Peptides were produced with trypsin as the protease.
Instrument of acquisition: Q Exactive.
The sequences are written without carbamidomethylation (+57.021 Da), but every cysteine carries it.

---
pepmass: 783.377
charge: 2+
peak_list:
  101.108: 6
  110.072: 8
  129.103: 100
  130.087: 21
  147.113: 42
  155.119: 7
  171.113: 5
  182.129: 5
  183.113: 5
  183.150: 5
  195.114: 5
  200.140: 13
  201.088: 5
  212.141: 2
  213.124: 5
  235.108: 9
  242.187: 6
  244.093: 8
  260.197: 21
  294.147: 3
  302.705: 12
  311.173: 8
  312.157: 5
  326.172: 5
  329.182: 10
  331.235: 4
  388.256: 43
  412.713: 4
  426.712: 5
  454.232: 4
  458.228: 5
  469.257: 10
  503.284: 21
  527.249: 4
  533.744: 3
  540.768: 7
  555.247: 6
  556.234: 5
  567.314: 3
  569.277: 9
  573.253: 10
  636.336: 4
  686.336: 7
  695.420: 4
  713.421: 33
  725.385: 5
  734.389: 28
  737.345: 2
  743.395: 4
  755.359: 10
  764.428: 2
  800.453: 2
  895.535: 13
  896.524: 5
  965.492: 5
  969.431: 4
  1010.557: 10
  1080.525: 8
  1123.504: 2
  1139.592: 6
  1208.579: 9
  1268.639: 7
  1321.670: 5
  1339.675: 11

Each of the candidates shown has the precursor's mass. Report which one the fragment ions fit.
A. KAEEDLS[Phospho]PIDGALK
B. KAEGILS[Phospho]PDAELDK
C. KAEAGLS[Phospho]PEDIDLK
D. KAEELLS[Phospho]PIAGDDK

A (KAEEDLS[Phospho]PIDGALK). Number of matched b and y ions: 11 for A, 3 for B, 4 for C and 4 for D.

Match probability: 99%
Peaks accounted for: 147.113 (y_1); 260.197 (y_2); 331.235 (y_3); 388.256 (y_4); 503.284 (y_5); 713.421 (y_7); 200.140 (b_2); 329.182 (b_3); 458.228 (b_4); 573.253 (b_5); 686.336 (b_6); 129.103 (y_1-H2O); 130.087 (y_1-NH3); 242.187 (y_2-H2O); 895.535 (y_9-H3PO4); 1010.557 (y_10-H3PO4); 1139.592 (y_11-H3PO4); 1268.639 (y_12-H3PO4); 1339.675 (y_13-H3PO4); 182.129 (b_2-H2O); 183.113 (b_2-NH3); 311.173 (b_3-H2O); 312.157 (b_3-NH3); 555.247 (b_5-H2O); 755.359 (b_7-H3PO4); 426.712 (b_8-H3PO4++); 965.492 (b_9-H3PO4); 1080.525 (b_10-H3PO4); 540.768 (b_10-H3PO4++); 569.277 (b_11-H3PO4++); 1208.579 (b_12-H3PO4); 1321.670 (b_13-H3PO4); 101.108 (a_1); 734.389 (parent-H3PO4++); 201.088 (internal AE); 244.093 (internal DGA); 326.172 (internal PID); 454.232 (internal PIDGA); 567.314 (internal PIDGAL)